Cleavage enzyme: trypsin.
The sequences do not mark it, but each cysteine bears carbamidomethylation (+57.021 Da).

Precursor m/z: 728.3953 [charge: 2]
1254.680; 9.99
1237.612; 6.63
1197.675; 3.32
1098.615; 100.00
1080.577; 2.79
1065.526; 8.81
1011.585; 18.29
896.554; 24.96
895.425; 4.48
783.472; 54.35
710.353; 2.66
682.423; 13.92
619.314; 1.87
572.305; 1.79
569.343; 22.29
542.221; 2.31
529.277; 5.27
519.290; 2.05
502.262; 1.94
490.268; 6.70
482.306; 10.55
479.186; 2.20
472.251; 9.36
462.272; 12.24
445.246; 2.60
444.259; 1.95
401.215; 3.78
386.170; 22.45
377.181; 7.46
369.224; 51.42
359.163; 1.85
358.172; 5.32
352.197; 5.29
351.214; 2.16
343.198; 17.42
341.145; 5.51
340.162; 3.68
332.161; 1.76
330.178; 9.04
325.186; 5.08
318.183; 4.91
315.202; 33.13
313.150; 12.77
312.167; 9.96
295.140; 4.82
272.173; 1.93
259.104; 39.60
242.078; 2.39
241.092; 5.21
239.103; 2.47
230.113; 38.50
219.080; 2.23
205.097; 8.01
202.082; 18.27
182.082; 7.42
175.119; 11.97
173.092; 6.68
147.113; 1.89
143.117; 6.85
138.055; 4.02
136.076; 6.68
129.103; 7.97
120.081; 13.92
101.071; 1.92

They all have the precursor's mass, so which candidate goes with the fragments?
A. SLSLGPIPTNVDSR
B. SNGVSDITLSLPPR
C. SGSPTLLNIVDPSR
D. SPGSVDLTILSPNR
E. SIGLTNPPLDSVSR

Answer: B
In terms of matched b and y ions, the counts are 2 for A, 14 for B, 1 for C, 1 for D and 1 for E.

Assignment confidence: 99%
Assignments: y1+ 175.12, b2+ 202.08, b3-H2O+ 241.09, b3-NH3+ 242.08, b3+ 259.10, y2+ 272.17, a4+ 330.18, b4-H2O+ 340.16, b4-NH3+ 341.15, y3-H2O+ 351.21, y3-NH3+ 352.20, b4+ 358.17, y3+ 369.22, y4+ 482.31, b6-H2O+ 542.22, y5+ 569.34, y6+ 682.42, y7+ 783.47, y8+ 896.55, y9+ 1011.59, y10+ 1098.62, y11+ 1197.68